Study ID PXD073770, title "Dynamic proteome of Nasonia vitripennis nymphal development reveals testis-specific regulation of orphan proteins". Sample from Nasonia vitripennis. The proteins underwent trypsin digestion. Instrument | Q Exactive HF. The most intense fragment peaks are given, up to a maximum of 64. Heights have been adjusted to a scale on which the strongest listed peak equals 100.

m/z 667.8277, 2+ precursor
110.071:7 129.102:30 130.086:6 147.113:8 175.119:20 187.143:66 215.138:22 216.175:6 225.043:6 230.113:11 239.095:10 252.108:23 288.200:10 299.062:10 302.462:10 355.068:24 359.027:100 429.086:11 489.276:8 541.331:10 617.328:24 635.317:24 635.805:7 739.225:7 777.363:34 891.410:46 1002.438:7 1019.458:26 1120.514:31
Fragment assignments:
| m/z | ion |
|---|---|
| 187.143 | a2 |
| 891.410 | y8 |
| 777.363 | y7 |
| 1120.514 | y10 |
| 1019.458 | y9 |
| 617.328 | y6 |
| 215.138 | b2 |
| 175.119 | y1 |
| 230.113 | int. TQ |
| 489.276 | y4 |
| 1002.438 | y9-NH3 |
Suggested sequence: TLTQNC(cam)GANTVR
Confidence: almost certain, 99%
Alternatives: none in contention
Precursor error: -0.0 ppm
Share of listed intensity explained: 49%
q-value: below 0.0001
Protein: T-complex protein 1 subunit gamma (A0A7M6UMW5)
Order not fixed by the main ion series: T1-L2, G7-A8, N9-V11